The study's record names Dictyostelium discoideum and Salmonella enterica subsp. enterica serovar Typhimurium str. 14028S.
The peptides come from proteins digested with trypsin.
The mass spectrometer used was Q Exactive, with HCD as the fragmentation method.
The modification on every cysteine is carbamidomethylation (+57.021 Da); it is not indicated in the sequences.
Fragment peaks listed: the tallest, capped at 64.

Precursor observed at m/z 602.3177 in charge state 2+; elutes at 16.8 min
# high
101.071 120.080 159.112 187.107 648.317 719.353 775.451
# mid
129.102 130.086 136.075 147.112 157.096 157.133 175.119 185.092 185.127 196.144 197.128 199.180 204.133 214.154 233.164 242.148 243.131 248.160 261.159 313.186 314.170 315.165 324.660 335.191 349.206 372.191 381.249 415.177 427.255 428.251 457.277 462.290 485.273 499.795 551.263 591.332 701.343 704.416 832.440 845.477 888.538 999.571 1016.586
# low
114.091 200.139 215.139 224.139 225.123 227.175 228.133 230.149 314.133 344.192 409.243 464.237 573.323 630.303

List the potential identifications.
[-17.0265]-QIFIAPSETSK
P(correct): 95%

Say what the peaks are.
101.071 (imm(Q)), 120.080 (imm(F)), 129.102 (y1-H2O), 130.086 (y1-NH3), 147.112 (y1), 197.128 (a2), 225.123 (b2), 314.133 (internal PSE), 324.660 (y6 2+), 335.191 (y3), 344.192 (a3), 372.191 (b3), 415.177 (internal PSET), 457.277 (a4), 464.237 (y4), 485.273 (b4), 551.263 (y5), 630.303 (y6-H2O), 648.317 (y6), 701.343 (y7-H2O), 719.353 (y7), 832.440 (y8)
Apparently also in the isolation window: SVQLAIEITTK (2+), giving 187.107 (b2), 248.160 (y2), 315.165 (b3), 349.206 (y3), 428.251 (b4), 462.290 (y4), 591.332 (y5), 704.416 (y6), 775.451 (y7), 888.538 (y8)